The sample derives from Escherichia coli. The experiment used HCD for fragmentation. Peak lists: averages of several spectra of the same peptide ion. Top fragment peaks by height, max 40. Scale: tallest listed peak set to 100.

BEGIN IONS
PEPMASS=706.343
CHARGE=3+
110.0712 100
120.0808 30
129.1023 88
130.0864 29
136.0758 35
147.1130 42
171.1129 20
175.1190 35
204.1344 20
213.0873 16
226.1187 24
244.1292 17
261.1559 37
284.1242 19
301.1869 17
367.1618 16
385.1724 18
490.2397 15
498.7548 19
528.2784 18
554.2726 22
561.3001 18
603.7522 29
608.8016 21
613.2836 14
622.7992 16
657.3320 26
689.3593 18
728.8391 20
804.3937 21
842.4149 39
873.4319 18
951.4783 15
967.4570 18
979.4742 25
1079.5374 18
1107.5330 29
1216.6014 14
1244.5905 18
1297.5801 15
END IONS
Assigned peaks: [(110.0712, "immonium H"), (129.1023, "y1-H2O"), (130.0864, "y1-NH3"), (147.1130, "y1"), (213.0873, "internal-PD"), (244.1292, "y2-NH3"), (261.1559, "y2"), (284.1242, "internal-PDA"), (385.1724, "internal-PDAT"), (490.2397, "b7 2+"), (528.2784, "b4"), (554.2726, "b8 2+"), (613.2836, "internal-PDATLD"), (622.7992, "b9 2+"), (728.8391, "b11 2+"), (842.4149, "b6"), (873.4319, "y8"), (951.4783, "a7"), (979.4742, "b7"), (1079.5374, "a8"), (1107.5330, "b8"), (1216.6014, "a9"), (1244.5905, "b9")]
Proposed sequence: RLEEWQHQHPDATLDNK (99%)
Mods: none | Monoisotopic mass: 2116.0086 Da | Share of listed intensity explained: 63% | Backbone bonds with an ion: 8 of 16 | Protein: Cation efflux system protein CusA (cusA, P38054) | Position in protein: 417-433 | Stretches of unproven order: R1-E4, W5-Q6, P10-D11, A12-D15